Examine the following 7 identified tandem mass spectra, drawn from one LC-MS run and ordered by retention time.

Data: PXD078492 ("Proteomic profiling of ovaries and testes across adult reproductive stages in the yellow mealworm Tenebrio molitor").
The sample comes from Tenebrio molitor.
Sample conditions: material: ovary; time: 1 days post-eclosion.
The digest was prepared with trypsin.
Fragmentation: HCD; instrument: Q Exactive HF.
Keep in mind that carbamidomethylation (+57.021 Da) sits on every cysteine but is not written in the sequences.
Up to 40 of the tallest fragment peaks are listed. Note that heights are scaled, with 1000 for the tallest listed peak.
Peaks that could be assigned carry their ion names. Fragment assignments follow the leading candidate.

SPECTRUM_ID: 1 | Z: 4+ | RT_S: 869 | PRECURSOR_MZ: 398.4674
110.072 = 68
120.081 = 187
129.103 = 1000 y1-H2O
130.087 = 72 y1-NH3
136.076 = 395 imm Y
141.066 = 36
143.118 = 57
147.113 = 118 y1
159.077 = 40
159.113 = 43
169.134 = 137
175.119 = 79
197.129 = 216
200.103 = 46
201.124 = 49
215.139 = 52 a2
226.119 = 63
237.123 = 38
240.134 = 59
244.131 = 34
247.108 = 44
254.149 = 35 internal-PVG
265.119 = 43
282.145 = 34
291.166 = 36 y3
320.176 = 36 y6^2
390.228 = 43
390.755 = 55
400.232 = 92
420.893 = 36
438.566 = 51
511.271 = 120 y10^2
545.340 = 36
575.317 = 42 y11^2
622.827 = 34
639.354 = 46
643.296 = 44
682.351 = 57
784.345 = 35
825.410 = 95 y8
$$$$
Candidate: ELAQKPVGEGYKGSK
Assignment confidence: 0.90
Monoisotopic mass: 1589.8413 Da | Precursor error: -0.5 ppm | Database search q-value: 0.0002

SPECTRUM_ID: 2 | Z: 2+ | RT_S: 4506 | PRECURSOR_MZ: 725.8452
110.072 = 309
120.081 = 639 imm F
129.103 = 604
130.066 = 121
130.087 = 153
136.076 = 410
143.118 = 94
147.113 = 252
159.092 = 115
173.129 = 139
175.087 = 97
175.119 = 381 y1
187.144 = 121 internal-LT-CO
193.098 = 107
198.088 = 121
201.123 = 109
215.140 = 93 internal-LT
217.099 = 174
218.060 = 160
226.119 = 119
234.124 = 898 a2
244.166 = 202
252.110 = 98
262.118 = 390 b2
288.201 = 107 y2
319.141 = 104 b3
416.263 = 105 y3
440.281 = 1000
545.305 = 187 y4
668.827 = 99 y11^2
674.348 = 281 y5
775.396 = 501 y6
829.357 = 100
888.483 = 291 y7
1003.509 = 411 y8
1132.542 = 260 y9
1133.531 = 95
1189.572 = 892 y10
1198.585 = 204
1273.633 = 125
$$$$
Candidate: NFGEDLTEEQLR
Assignment confidence: 0.99
Monoisotopic mass: 1449.6736 Da | Precursor error: +1.6 ppm | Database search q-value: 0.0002

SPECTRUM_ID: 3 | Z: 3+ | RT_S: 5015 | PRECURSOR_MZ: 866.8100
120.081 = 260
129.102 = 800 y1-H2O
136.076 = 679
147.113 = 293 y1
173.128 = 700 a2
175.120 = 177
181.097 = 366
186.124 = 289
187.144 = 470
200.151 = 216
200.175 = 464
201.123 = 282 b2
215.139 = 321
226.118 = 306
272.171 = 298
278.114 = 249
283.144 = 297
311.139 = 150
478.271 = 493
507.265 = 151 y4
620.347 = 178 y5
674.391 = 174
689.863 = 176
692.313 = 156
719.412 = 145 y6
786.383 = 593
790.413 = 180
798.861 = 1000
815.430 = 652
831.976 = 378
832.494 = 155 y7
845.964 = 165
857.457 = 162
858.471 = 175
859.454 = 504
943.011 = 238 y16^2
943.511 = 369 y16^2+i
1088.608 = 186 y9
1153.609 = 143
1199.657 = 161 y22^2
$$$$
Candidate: SIGGVTAKPVEEVDKQQLVLCTVK
Assignment confidence: 0.90
Monoisotopic mass: 2597.4098 Da | Precursor error: -0.6 ppm | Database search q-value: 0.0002

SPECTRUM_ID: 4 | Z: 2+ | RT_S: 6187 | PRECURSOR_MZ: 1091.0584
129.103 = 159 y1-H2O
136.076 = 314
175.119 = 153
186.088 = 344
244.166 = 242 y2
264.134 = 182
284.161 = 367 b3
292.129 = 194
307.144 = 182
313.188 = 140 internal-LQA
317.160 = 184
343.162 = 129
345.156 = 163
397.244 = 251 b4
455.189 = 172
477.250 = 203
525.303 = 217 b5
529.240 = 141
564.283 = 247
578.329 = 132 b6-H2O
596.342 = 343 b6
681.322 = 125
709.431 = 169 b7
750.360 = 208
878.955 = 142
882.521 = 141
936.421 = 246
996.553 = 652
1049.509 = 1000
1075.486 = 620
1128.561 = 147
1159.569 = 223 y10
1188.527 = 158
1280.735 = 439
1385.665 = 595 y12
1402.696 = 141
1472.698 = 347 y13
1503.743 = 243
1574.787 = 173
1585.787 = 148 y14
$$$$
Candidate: SPVLQALSPEPSEEICSLPK
Assignment confidence: 0.90
Monoisotopic mass: 2180.1035 Da | Precursor error: -0.6 ppm | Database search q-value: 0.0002

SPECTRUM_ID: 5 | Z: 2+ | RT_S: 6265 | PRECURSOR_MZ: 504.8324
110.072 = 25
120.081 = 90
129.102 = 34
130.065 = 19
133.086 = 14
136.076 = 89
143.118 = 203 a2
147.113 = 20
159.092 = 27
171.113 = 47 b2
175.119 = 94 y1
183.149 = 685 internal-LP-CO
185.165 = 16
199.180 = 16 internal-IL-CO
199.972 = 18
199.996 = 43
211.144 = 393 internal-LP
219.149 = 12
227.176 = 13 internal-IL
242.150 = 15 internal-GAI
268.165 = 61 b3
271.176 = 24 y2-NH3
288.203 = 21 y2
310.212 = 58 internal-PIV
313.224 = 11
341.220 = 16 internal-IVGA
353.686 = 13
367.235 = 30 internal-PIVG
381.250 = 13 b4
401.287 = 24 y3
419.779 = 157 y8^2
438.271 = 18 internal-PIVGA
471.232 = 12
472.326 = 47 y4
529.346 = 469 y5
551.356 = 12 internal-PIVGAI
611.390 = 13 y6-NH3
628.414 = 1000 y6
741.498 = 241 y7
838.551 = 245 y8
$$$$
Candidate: GLPIVGAILR
Assignment confidence: 0.99
Monoisotopic mass: 1007.6492 Da | Precursor error: +1.1 ppm | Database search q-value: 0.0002

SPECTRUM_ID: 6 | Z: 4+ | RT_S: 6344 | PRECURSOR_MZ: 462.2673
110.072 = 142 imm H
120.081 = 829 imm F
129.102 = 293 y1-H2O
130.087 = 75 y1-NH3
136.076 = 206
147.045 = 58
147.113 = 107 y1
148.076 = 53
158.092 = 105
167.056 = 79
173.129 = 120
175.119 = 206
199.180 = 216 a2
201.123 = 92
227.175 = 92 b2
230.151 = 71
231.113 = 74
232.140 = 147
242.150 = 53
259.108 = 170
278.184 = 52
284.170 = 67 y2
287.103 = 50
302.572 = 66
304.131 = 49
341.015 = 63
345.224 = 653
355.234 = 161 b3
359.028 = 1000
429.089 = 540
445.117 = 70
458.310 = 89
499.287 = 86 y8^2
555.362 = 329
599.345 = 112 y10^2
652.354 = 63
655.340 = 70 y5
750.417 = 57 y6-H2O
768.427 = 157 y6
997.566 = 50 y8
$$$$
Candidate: LLQFFSLTKLEELHK
Assignment confidence: 0.99
Monoisotopic mass: 1845.0400 Da | Precursor error: +0.0 ppm | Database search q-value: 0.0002

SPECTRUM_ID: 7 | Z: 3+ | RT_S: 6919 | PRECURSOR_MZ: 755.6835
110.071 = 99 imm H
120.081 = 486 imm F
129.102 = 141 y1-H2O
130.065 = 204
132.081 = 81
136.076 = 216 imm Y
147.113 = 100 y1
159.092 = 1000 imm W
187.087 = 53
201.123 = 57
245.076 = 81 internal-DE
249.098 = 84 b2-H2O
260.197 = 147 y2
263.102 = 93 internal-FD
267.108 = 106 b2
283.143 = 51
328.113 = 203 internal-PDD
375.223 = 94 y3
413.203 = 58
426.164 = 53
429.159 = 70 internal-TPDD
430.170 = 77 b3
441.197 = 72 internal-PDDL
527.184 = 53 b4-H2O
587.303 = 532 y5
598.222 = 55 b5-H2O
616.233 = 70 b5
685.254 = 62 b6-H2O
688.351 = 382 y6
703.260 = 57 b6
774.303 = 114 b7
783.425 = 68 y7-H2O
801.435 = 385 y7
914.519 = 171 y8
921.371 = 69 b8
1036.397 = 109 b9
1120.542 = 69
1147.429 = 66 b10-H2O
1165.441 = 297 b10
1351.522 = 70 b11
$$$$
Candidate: EHYDASAFDEWLLTPDDLK
Assignment confidence: 0.99
Monoisotopic mass: 2264.0273 Da | Precursor error: +0.6 ppm | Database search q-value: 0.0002